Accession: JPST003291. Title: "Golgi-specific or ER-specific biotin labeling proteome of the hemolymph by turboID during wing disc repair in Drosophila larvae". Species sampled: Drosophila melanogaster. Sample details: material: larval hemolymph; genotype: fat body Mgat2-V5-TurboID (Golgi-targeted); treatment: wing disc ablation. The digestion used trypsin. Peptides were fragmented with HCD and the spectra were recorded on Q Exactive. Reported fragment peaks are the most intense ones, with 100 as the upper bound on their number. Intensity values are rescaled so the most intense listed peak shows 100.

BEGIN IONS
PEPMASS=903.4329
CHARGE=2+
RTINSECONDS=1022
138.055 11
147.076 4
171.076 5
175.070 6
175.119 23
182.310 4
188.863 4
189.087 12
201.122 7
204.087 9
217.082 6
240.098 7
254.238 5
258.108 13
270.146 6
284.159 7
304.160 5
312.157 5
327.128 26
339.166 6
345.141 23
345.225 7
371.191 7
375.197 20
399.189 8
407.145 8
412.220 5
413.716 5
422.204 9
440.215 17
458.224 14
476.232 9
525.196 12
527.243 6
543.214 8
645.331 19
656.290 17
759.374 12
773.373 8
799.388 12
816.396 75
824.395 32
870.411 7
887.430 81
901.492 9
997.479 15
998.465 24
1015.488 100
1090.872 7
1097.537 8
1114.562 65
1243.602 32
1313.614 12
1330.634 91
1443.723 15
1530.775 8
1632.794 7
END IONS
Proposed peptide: SSTSLSEVQAGNGNVAER, near certain
Modified residues: none | Elemental formula: C71H120N24O31 | Calculated monoisotopic mass: 1804.8551 Da | Intensity explained: 72% | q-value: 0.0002 | Neutral mass: 1804.851 Da | Stretches of unproven order: T3-S4, G13-V15
Labelled peaks: 1015.488 y10, 1330.634 y13, 887.430 y9, 816.396 y8, 1114.562 y11, 1243.602 y12, 998.465 y10-NH3, 345.141 b4-H2O, 175.119 y1, 375.197 y3, 645.331 y6, 997.479 y10-H2O, 1443.723 y14, 458.224 b5-H2O, 258.108 b3-H2O, 759.374 y7, 189.087 int ST, 1313.614 y13-NH3, 476.232 b5, 1097.537 y11-NH3, 773.373 b8-H2O, 201.122 int SL, 870.411 y9-NH3, 217.082 int SE, 175.070 b2, 171.076 int ST-H2O, 304.160 y2, 147.076 a2